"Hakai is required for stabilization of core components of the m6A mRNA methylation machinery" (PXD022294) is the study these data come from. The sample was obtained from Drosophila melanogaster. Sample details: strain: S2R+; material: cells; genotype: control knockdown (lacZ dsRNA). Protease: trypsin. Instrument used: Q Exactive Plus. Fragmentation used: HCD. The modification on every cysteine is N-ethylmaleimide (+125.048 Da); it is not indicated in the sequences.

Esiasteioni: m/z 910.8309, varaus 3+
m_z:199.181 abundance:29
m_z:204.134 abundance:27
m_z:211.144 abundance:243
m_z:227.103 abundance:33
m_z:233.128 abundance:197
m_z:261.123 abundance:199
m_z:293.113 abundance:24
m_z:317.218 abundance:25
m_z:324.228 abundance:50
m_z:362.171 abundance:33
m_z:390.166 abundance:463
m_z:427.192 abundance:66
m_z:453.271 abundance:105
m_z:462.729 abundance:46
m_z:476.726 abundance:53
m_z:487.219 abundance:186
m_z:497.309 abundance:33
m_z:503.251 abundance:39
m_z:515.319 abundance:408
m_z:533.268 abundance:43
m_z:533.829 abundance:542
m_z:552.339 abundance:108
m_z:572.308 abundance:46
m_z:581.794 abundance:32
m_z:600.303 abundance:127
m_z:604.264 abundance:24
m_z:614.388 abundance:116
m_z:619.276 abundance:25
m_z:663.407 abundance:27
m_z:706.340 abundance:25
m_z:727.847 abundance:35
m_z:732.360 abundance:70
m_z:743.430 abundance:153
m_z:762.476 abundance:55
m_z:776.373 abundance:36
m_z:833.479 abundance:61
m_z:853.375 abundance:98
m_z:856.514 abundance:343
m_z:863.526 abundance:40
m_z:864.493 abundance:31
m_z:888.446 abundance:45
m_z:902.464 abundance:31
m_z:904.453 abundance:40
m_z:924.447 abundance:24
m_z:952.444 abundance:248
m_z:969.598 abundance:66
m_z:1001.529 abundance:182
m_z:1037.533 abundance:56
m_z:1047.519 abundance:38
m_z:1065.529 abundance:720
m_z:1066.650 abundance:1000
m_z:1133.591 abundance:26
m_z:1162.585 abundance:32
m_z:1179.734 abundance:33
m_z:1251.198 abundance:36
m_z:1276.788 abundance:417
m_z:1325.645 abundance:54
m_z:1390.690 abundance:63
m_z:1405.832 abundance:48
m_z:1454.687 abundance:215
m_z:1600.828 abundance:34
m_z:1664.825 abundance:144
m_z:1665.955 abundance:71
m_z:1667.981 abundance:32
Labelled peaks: {"y(2) +GK": 204.134, "y(3) +L": 317.218, "y(5) +PT": 515.319, "y(6) +V": 614.388, "y(7) +E": 743.430, "y(8) +I": 856.514, "y(9) +I": 969.598, "y(10) +P": 1066.650, "y(10)^2+": 533.829, "y(11) +I": 1179.734, "y(12) +P": 1276.788, "y(13) +E": 1405.832, "y(15) +PY": 1665.955, "y(15)^2+": 833.479, "b(6)": 706.340, "b(7) +M[Oxidation]": 853.375, "b(7)^2+": 427.192, "b(8) +V": 952.444, "b(8)^2+": 476.726, "b(9) +L": 1065.529, "b(9)^2+": 533.268, "b(10) +P": 1162.585, "b(10)^2+": 581.794, "b(11) +Y": 1325.645, "b(12) +E": 1454.687, "b(12)^2+": 727.847, "b(13)^2+ +P": 776.373, "b(14) +I": 1664.825, "y(5)-H2O": 497.309, "b(8)-CH4SO": 888.446, "b(9)-CH4SO": 1001.529, "b(9)-H2O": 1047.519, "b(12)-CH4SO": 1390.690, "b(14)-CH4SO": 1600.828, "a(8)": 924.447, "a(9)": 1037.533, "internal LP": 211.144, "internal EP": 227.103, "internal PY-CO": 233.128, "internal PY": 261.123, "internal YE": 293.113, "internal IPI": 324.228, "internal PYE": 390.166, "internal PIIE": 453.271, "internal PYEP": 487.219, "internal LPYE": 503.251, "internal PIIEV": 552.339, "internal PYEPI": 600.303, "internal PIPIIE": 663.407}
Candidate: YGLKDEM[Oxidation]VLPYEPIPIIEVPTLGK
Certainty: 0.99
Modified residues: oxidation on M7
Chemical formula: C128H204N26O37S
Monoisotopic mass: 2729.4601 Da
Mass error: +3.9 ppm
Share of listed intensity explained: 93%
Backbone bonds with an ion: 16 of 23
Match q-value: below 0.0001
Measured neutral mass: 2729.471 Da
Order not fixed by the main ion series: Y1-E6, P20-T21, G23-K24